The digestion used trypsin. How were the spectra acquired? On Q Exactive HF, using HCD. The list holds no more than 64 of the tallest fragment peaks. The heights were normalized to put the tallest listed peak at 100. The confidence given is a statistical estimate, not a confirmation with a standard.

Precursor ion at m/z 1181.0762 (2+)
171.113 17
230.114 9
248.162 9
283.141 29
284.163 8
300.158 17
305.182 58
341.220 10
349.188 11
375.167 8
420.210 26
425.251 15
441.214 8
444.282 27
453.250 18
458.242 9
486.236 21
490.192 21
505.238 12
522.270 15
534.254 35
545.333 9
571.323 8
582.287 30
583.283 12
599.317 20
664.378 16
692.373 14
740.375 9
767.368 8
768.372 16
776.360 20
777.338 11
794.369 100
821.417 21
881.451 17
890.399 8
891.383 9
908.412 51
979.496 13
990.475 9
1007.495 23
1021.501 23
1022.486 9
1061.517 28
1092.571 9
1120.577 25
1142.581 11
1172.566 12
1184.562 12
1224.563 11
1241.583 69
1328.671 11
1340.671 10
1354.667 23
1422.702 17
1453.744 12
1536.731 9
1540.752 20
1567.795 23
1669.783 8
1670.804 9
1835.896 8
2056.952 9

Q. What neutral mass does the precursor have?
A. Neutral mass: 2360.138 Da; formula: (m/z − 1.00728) × 2.

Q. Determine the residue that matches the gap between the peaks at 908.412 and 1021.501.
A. The interval measures 113.089 and matches leucine or isoleucine (L/I), residue mass 113.084.

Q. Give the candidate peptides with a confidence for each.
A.
  [-17.0265]-QKPGQGLEWIGYINPYNDGTK 99%

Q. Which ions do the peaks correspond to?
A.
248.162  y2
305.182  y3
420.210  y4
534.254  y5
794.369  y7
908.412  y8
1021.501  y9
1184.562  y10
1241.583  y11
1354.667  y12
1540.752  y13
1669.783  y14
1061.517  y19++
522.270  b5
692.373  b7
821.417  b8
1007.495  b9
1120.577  b10
1340.671  b12
1453.744  b13
1567.795  b14
776.360  y7-H2O
777.338  y7-NH3
890.399  y8-H2O
891.383  y8-NH3
1224.563  y11-NH3
505.238  b5-NH3
990.475  b9-NH3
664.378  a7
979.496  a9
1172.566  precursor-NH3++
171.113  internal-GL
283.141  internal-PGQ
300.158  internal-GLE
375.167  internal-NPY
486.236  internal-GLEW
490.192  internal-PYND
582.287  internal-PGQGLE